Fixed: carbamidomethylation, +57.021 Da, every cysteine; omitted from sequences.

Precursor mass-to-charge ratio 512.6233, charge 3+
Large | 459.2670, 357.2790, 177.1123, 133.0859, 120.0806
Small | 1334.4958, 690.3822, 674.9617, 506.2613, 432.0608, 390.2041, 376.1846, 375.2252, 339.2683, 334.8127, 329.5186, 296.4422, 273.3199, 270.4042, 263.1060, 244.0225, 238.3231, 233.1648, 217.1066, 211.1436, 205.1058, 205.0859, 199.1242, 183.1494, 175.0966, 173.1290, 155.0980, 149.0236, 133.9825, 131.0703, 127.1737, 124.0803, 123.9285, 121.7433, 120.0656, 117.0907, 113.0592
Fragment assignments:
ion	m/z
imm(F)	120.0806
a_2	233.1648
y_3	375.2252
b_3	390.2041
y_4	506.2613
y_6	690.3822
Putative IDs:
- LFEVFPLALMVEK | fairly high, 90%
Modifications: none
Theoretical neutral mass: 1534.8469 Da
Precursor error: +0.7 ppm
Backbone bonds with an ion: 4 of 12
Source protein: Fructose-1,6-bisphosphatase class 1 (fbp, O25936)
Residues whose order the peaks leave open: L1-E3, V4-L7, A8-L9, V11-K13

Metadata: Recorded for this sample: organism: Helicobacter pylori. The digestion used trypsin.